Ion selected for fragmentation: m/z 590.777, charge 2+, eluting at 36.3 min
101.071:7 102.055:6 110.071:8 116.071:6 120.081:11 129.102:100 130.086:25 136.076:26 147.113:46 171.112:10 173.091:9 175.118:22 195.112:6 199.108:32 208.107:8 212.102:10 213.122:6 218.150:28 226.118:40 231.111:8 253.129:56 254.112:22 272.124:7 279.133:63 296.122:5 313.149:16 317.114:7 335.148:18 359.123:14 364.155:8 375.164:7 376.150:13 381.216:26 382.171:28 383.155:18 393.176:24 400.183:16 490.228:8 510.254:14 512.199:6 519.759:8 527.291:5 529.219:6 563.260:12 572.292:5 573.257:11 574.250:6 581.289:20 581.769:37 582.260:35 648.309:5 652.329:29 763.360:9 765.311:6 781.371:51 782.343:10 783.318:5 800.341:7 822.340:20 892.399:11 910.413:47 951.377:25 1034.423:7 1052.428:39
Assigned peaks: 147.11 (y1) | 218.15 (y2) | 381.22 (y3) | 510.25 (y4) | 581.29 (y5) | 652.33 (y6) | 781.37 (y7) | 910.41 (y8) | 519.76 (y9²⁺) | 400.18 (b3) | 529.22 (b4) | 800.34 (b7) | 129.10 (y1-H2O) | 130.09 (y1-NH3) | 763.36 (y7-H2O) | 892.40 (y8-H2O) | 253.13 (b2-H2O) | 254.11 (b2-NH3) | 382.17 (b3-H2O) | 383.16 (b3-NH3) | 512.20 (b4-NH3) | 783.32 (b7-NH3) | 581.77 (prec-H2O²⁺) | 582.26 (prec-NH3²⁺) | 272.12 (EAA internal) | 102.06 (imm E) | 136.08 (imm Y)
Best candidate: [Formyl]-NKEEAAEYAK
Chance of being right: 0.90
Chemical formula: C50H77N13O20 | Theoretical neutral mass: 1179.5408 Da | Matched intensity: 57% | Bonds covered: 9 of 9 | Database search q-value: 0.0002 | Protein match: Small ribosomal subunit protein eS6 (Rps6, P62754) | Location: 202-211 | Species: Mus musculus | Precursor neutral mass: 1179.539 Da | Residues whose order the peaks leave open: none

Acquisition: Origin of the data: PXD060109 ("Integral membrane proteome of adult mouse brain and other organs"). The origin of the sample is Mus musculus. Cleavage enzyme: trypsin.